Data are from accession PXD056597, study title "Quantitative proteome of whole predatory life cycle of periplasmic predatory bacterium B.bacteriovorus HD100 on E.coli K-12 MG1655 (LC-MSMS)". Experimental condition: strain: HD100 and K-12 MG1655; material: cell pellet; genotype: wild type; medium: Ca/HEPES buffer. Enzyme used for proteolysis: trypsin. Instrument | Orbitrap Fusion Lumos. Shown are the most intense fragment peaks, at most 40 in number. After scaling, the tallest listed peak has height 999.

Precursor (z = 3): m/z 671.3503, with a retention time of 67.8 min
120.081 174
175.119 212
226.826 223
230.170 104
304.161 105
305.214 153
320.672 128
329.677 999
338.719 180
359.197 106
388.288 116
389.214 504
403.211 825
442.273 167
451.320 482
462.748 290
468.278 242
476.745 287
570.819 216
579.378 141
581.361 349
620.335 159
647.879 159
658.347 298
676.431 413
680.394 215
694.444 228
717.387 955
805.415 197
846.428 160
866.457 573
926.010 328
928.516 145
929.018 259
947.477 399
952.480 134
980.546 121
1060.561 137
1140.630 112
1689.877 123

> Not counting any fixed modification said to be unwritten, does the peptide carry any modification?
Modified: yes (a TMTpro tag on the N-terminus).

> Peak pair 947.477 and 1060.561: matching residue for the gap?
That is a gap of 113.084, so it matches leucine or isoleucine (L/I) (residue mass 113.084).

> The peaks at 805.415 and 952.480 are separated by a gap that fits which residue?
The gap is 147.065, which matches phenylalanine (F), residue mass 147.068.

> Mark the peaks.
175.119 y(1) +R | 620.335 y(6) | 717.387 y(7) +P | 359.197 y(7)²⁺ | 846.428 y(8) +E | 947.477 y(9) +T | 1060.561 y(10) +L | 442.273 b(1) +[TMTpro]-H | 658.347 b(3) +TD | 329.677 b(3)²⁺ | 805.415 b(4) +F | 403.211 b(4)²⁺ | 952.480 b(5) +F | 476.745 b(5)²⁺ | 320.672 b(3)-H2O²⁺ | 120.081 immonium F | 305.214 cleaved tag

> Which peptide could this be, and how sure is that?
[TMTpro]-HTDFFLTEPSSSALR (confidence 0.99)

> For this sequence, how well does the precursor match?
The theoretical value, m/z 671.3518, yields a relative error of -2.2 ppm.

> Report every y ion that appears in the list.
y1, y6, y7, y8, y9 and y10.

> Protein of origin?
Glutathionylspermidine synthase pre-ATP-grasp-like domain-containing protein (Bd3526, Q6MHL5), residues 206 to 220.